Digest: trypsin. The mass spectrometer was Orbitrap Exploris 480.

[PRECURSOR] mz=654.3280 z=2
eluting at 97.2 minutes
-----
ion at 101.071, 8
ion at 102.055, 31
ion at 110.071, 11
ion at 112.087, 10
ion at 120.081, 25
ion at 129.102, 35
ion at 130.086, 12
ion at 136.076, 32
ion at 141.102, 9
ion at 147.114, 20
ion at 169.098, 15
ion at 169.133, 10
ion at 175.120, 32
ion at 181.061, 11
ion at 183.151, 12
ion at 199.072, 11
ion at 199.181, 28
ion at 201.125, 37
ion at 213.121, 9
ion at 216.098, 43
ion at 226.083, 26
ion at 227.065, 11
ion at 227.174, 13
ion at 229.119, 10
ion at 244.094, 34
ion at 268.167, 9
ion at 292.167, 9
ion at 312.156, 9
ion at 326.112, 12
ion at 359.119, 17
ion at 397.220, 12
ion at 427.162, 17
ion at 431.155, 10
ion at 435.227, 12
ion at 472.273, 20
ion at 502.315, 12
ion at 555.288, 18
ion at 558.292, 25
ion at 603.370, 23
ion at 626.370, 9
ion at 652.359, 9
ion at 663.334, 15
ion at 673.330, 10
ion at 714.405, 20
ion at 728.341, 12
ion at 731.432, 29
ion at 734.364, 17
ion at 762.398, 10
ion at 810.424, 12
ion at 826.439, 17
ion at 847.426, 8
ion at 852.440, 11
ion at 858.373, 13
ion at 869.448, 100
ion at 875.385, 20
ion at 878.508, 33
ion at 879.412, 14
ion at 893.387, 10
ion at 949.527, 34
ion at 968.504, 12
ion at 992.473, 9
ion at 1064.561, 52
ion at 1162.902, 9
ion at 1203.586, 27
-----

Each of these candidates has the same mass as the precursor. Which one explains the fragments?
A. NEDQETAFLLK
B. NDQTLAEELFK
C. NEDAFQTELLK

C, that is, NEDAFQTELLK. Ion types: b and y; matched: 5 for A, 1 for B and 9 for C.

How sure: 0.99
Assignments: y9 1064.561 | a2 216.098 | y1-H2O 129.102 | b2 244.094 | y8 949.527 | y7 878.508 | E immonium 102.055 | y6 731.432 | b2-H2O 226.083 | F immonium 120.081 | y5 603.370 | y6-NH3 714.405 | y1 147.114 | b3 359.119 | y1-NH3 130.086 | y4 502.315 | b2-NH3 227.065 | Q immonium 101.071